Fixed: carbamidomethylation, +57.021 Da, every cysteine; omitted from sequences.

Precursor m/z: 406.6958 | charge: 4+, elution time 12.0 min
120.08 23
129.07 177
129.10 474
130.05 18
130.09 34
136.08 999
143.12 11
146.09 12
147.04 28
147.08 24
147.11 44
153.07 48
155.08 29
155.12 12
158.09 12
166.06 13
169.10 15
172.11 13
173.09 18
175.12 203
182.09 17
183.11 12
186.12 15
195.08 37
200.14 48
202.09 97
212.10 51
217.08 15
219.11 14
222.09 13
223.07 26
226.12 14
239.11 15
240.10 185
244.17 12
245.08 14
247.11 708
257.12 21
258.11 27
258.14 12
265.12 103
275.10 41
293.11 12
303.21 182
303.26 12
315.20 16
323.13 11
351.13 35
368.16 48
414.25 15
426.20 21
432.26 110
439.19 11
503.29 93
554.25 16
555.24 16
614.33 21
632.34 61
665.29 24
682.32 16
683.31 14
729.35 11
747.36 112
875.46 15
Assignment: EYEQQAKDEAEKR
Posterior probability: 0.99
Formula: C67H106N20O27 | Calculated mass: 1622.7536 Da | Precursor error: +0.3 ppm | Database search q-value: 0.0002 | Neutral mass: 1622.754 Da
Peak annotations: [(136.08, "imm. Y"), (175.12, "y1"), (240.10, "internal-EQ-H2O"), (303.21, "y2"), (747.36, "y6"), (432.26, "y3"), (265.12, "a2"), (503.29, "y4"), (632.34, "y5"), (200.14, "internal-AK"), (275.10, "b2-H2O"), (258.11, "internal-EQ"), (614.33, "y5-H2O"), (257.12, "internal-QQ"), (217.08, "internal-DE-CO"), (414.25, "y3-H2O"), (875.46, "y7"), (245.08, "internal-DE"), (158.09, "y1-NH3"), (258.14, "internal-EK"), (293.11, "b2"), (729.35, "y6-H2O")]

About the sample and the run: Digestion protease: trypsin. The mass spectrometer used was Q Exactive HF, with HCD as the fragmentation method.